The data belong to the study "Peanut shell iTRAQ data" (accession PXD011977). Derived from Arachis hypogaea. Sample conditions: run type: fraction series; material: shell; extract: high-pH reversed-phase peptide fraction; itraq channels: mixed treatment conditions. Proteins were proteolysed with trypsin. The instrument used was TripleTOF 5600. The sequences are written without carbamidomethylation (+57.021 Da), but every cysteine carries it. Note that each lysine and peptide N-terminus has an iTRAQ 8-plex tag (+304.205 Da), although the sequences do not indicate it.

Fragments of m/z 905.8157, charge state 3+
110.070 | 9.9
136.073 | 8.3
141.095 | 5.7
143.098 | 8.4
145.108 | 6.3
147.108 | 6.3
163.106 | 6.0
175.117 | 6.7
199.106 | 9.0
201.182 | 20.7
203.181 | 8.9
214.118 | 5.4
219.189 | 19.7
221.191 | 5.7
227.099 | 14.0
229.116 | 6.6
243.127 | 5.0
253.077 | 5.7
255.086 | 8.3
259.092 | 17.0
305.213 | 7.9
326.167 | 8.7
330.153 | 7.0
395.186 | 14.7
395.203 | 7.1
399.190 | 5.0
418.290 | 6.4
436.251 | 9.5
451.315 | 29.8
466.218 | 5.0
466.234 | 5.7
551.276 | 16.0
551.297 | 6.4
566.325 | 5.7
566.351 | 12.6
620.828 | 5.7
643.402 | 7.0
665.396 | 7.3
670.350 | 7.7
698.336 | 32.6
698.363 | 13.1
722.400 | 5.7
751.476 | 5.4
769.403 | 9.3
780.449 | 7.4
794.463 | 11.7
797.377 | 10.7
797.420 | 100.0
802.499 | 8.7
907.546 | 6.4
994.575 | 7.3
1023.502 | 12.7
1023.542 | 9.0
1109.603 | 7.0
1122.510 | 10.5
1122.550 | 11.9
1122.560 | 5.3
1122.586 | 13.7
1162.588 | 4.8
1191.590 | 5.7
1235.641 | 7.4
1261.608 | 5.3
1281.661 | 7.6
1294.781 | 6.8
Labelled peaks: y1 +K at 451.315, y2 +D at 566.351, y4 +EV at 794.463, y5 +I at 907.546, y6 +S at 994.575, y7 +D at 1109.603, y17^3 at 722.400, b1 +M at 436.251, b2 +D at 551.276, b3 +F at 698.336, b4 +V at 797.420, b6 +PE at 1023.502, b7 +V at 1122.586, b8-18 at 1191.590, a3 at 670.350, whole tag at 305.213
Rank 1: MDFVPEVSAINVDSIEVDK, probability 0.99
Modifications: only the fixed ones; Explained intensity: 42%; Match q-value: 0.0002; Protein's organism: Arachis hypogaea; Order taken from the database: P5-E6, S8-V12, E16-V17